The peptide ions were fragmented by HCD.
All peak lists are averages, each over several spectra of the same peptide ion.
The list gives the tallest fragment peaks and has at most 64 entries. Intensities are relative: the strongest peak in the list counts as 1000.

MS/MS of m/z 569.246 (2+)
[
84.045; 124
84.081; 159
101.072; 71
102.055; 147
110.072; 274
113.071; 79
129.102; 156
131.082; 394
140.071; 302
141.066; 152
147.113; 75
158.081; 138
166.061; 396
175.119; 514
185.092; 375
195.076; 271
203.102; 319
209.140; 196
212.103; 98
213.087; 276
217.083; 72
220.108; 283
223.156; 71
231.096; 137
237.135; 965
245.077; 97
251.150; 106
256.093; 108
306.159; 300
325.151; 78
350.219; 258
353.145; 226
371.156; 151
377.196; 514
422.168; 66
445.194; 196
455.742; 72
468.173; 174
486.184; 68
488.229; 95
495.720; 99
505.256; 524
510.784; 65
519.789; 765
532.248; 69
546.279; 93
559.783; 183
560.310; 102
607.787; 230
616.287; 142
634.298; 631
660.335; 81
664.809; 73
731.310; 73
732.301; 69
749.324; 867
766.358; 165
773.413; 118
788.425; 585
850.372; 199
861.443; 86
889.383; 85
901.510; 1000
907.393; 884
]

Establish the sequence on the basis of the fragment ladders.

Since the precursor at m/z 569.246 has charge 2+, its neutral mass is 1136.477 Da.

With water plus a proton (19.018) as the starting point, the y ladder from the C-terminus reads:
y1 175.119: +156.101 = R
y2 306.159: +131.040 = M
y3 377.196: +71.037 = A
y4 505.256: +128.060 = Q
y5 634.298: +129.042 = E
y6 749.324: +115.026 = D
y7 850.372: +101.048 = T
y8 907.393: +57.021 = G
MH+ - last y ion: 230.09 = maybe E + T, or M + V; order not shown

Putting the steps together: [230.09 Da]GTDEQAMR. This is not a full sequence.

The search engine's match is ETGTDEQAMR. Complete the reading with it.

ET weighs 230.090, for the gap of 230.09.
Calculated mass 1136.477 Da; observed 1136.477 Da.

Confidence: secure
Marked peaks: imm(E-H2O) (84.05); imm(Q) (101.07); a1 (102.06); y1 (175.12); a2 (203.10); b2-H2O (213.09); b2 (231.10); y2 (306.16); b4-H2O (371.16); y3 (377.20); y8-H2O(2+) (445.19); b5-H2O (486.18); y4-NH3 (488.23); y9-H2O(2+) (495.72); y4 (505.26); y5-H2O (616.29); y5 (634.30); y6-H2O (731.31); y6-NH3 (732.30); y6 (749.32); y7 (850.37); y8-H2O (889.38); y8 (907.39)